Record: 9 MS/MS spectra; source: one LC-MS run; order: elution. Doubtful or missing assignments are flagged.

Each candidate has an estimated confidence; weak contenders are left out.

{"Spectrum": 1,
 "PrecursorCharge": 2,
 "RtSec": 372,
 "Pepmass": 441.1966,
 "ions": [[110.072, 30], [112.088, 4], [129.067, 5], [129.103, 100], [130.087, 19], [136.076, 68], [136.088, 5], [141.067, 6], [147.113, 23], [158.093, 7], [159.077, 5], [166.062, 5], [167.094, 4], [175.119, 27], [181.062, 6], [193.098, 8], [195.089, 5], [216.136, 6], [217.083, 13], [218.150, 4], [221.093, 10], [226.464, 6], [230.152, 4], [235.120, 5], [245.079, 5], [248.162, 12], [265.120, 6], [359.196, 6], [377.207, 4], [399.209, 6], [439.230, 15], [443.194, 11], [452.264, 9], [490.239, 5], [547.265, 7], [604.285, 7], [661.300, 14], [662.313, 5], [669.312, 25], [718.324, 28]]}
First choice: YGGGGSGGGGR - secure, 98%
Ion assignments: 112.088 imm(R-17), 136.076 imm(Y), 158.093 y1-17, 175.119 y1, 193.098 a2, 221.093 b2, 490.239 y6, 547.265 y7, 604.285 y8, 661.300 y9, 718.324 y10

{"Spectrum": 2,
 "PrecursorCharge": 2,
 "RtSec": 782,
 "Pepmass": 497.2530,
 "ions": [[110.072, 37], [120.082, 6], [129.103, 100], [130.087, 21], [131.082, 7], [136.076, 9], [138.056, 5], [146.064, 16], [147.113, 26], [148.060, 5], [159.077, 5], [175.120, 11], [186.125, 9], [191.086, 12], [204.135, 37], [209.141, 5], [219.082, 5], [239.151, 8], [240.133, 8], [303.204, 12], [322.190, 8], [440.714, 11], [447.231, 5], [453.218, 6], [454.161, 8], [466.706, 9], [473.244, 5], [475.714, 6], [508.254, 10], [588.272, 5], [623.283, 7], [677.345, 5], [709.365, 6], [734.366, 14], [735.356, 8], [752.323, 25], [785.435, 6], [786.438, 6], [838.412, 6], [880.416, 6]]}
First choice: IKEDEGFR - probable, 95%
Ion assignments: 120.082 imm(F), 175.120 y1, 322.190 y2, 440.714 y7^2+, 508.254 y4, 623.283 y5, 752.323 y6, 880.416 y7

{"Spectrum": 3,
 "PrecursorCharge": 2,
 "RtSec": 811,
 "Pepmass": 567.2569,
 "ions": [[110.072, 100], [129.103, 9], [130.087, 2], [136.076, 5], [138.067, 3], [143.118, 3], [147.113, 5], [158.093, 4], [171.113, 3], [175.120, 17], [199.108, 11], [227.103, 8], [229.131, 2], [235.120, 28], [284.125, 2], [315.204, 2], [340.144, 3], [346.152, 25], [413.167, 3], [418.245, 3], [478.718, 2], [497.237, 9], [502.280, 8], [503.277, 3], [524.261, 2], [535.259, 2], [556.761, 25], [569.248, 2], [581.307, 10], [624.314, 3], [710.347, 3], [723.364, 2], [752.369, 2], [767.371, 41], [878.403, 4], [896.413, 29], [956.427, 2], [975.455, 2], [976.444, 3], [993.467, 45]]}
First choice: unassigned

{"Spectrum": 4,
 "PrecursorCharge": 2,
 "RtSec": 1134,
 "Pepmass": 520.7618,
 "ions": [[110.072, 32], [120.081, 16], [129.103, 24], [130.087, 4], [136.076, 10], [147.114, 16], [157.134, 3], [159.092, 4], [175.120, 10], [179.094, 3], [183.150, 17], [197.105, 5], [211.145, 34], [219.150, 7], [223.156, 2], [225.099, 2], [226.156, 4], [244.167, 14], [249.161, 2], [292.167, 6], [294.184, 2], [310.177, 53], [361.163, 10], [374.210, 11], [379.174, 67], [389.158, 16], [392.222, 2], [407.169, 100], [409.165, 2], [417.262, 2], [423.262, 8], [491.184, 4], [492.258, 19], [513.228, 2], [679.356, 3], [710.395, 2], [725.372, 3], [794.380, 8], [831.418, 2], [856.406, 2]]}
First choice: FVDFDNKR - uncertain, 60%
Ion assignments: 120.081 imm(F), 175.120 y1, 219.150 a2, 417.262 y3, 679.356 y5, 794.380 y6

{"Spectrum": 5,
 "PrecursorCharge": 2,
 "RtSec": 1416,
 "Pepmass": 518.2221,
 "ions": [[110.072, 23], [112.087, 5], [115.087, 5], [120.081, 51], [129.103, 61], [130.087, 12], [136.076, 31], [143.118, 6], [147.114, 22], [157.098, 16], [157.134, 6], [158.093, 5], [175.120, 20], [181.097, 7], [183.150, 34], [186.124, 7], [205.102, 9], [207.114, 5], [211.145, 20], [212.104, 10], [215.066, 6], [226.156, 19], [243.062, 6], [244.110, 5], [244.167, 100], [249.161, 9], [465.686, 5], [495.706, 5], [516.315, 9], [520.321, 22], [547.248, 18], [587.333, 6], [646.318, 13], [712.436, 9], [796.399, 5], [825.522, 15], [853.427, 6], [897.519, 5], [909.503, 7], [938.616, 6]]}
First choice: none found

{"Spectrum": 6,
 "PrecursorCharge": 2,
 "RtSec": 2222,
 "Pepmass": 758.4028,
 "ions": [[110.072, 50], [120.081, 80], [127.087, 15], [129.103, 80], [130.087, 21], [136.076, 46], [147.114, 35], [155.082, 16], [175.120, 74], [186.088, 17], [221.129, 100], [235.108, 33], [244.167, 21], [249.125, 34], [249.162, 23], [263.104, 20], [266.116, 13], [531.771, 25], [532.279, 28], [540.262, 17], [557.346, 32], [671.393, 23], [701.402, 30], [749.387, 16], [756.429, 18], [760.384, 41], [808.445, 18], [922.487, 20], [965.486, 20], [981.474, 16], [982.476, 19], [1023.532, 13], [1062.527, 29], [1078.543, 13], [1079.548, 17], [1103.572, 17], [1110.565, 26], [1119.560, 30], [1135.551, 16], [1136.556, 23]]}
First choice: none found

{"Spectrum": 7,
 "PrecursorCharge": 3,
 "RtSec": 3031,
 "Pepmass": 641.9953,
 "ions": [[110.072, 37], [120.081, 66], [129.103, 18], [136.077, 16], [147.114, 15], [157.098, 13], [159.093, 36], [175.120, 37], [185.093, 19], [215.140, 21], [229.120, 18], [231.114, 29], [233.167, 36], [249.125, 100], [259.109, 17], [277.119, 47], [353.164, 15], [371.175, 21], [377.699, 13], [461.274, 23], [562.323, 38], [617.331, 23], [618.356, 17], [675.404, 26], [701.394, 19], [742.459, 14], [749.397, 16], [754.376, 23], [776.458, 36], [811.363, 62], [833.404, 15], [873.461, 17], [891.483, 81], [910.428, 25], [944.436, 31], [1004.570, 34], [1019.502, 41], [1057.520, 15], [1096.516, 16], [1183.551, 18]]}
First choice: RAELTEEDILHAIEER - favoured, 75%
Ion assignments: 110.072 imm(H), 175.120 y1, 377.699 y6^2+, 617.331 y5, 944.436 b8, 1057.520 b9
Further peaks fit a co-eluting peptide: EFIDTLTSQVK, 2+, precursor 640.84. Ions: 147.114 y1, 277.119 b2, 461.274 y4, 562.323 y5, 675.404 y6, 776.458 y7, 891.483 y8, 1004.570 y9

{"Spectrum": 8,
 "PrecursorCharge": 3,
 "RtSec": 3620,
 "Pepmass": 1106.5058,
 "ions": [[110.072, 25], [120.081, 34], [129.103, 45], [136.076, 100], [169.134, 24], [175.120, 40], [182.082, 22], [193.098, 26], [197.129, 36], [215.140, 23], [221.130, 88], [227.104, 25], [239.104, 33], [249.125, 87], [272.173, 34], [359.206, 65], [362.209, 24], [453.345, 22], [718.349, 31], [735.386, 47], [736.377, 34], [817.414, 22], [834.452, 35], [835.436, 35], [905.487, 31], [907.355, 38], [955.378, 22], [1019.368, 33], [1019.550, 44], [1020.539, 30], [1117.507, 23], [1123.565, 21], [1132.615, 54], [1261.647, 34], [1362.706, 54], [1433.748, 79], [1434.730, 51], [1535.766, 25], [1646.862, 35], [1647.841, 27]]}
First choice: TFLTSDAVVTENKEPEPVVAGNPM(ox)DNSGYGY - uncertain, 60%
Ion assignments: 120.081 imm(F), 136.076 imm(Y), 182.082 y1, 221.130 a2, 239.104 y2, 249.125 b2, 362.209 b3, 718.349 b7-18, 817.414 b8-18, 955.378 y9-64, 1535.766 b14

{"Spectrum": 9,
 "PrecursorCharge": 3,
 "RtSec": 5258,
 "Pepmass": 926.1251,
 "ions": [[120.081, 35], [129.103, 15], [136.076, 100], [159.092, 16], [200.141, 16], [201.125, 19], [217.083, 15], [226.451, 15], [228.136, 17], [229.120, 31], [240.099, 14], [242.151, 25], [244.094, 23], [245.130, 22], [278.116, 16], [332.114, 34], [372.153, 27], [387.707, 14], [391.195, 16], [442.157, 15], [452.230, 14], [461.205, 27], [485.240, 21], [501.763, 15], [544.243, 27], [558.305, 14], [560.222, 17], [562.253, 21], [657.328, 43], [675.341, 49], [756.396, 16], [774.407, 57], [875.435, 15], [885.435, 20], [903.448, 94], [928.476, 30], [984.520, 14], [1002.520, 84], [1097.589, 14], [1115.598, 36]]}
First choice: no peptide assigned

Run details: The proteins had been digested by trypsin. The method of fragmentation was HCD.